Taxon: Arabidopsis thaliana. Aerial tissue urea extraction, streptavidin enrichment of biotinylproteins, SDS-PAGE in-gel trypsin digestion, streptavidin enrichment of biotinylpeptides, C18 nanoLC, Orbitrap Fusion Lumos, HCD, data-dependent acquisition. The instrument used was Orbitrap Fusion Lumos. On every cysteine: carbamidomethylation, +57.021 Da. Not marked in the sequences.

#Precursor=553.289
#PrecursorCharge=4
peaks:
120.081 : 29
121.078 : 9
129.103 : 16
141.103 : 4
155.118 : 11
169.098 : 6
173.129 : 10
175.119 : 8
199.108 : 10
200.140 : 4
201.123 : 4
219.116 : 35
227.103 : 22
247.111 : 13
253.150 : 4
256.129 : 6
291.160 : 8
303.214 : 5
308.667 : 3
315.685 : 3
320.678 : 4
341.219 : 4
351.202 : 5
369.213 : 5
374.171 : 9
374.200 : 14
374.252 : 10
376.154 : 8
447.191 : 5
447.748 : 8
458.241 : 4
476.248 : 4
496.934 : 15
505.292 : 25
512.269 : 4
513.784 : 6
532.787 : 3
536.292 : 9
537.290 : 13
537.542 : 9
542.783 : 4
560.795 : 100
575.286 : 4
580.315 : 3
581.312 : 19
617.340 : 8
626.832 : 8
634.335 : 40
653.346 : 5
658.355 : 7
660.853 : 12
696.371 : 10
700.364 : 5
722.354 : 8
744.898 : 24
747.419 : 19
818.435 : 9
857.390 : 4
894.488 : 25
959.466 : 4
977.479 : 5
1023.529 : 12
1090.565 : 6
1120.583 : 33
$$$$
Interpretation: M[Oxidation]VEAKFPASLPEFLEMAKR
Confidence: 99%
Could also be: none close
Modifications: oxidation on M1
Elemental formula: C100H160N24O28S2
Theoretical neutral mass: 2209.1275 Da
Matched intensity: 81%
Bonds covered: 17 of 18
Residues the ladder does not order: M1-V2
Annotated peaks:
m/z 120.081: imm(F)
m/z 141.103: internal PA-CO
m/z 169.098: internal PA
m/z 173.129: internal SL-CO
m/z 175.119: y1
m/z 199.108: internal PE-CO
m/z 200.140: internal AK
m/z 201.123: internal SL
m/z 219.116: a2
m/z 227.103: internal PE
m/z 247.111: b2
m/z 253.150: y4++
m/z 256.129: internal PAS
m/z 303.214: y2
m/z 308.667: y5-H2O++
m/z 369.213: internal PASL
m/z 374.171: internal PEF
m/z 374.252: y3
m/z 376.154: b3
m/z 447.191: b4
m/z 447.748: y7++
m/z 476.248: internal EAKF
m/z 496.934: y13+++
m/z 505.292: y4
m/z 512.269: y8++
m/z 537.290: p-CH4SO++++
m/z 537.542: p-CH4SO++++ isotope
m/z 560.795: y9++
m/z 575.286: b5
m/z 617.340: y10++
m/z 634.335: y5
m/z 658.355: b6-CH4SO
m/z 660.853: y11++
m/z 696.371: y12++
m/z 722.354: b6
m/z 744.898: y13++
m/z 747.419: y6
m/z 818.435: y14++
m/z 894.488: y7
m/z 959.466: b9-H2O
m/z 977.479: b9
m/z 1023.529: y8
m/z 1090.565: b10
m/z 1120.583: y9